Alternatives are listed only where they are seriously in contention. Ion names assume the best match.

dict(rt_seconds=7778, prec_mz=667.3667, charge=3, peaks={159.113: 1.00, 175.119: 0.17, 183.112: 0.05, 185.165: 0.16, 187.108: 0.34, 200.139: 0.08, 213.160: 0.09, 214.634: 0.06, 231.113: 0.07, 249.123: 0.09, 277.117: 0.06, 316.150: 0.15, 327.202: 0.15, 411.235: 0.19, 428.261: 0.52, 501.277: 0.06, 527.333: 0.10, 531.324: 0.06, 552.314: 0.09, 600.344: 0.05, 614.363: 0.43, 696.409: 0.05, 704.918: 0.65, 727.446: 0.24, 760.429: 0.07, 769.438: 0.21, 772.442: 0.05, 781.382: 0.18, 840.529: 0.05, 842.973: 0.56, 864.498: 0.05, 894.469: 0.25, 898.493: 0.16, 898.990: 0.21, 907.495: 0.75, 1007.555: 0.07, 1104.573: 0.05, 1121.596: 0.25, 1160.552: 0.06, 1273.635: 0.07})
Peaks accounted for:
175.119 y1 +R
428.261 y4 +PGV
214.634 y4(2+)
527.333 y5 +V
614.363 y6 +S
727.446 y7 +L
840.529 y8 +L
704.918 y13(2+)
769.438 y14(2+) +E
842.973 y15(2+) +F
907.495 y16(2+) +E
187.108 b2 +SV
316.150 b3 +E
1160.552 b10
1273.635 b11 +L
411.235 y4-17
696.409 y13-17(2+)
760.429 y14-18(2+)
898.493 y16-18(2+)
159.113 a2
249.123 internal-EF-28
277.117 internal-EF
898.990 y16-18(2+)+i
Peptide: SVEFEPVRDTLLSVPGVR
Estimated probability: 99%
PTMs: none
Calculated mass: 1999.0738 Da
Mass error: +2.2 ppm
Explained intensity: 78%
Protein: Probable proton-coupled zinc antiporter SLC30A3 (Slc30a3, P97441)
Protein's organism: Mus musculus
Neutral mass: 1999.078 Da
Stretches of unproven order: S1-V2, P6-T10, P15-V17

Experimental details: Taxon: Mus musculus. Sample conditions: genotype: wild type. Digested with trypsin. Setup: Q Exactive Plus, HCD.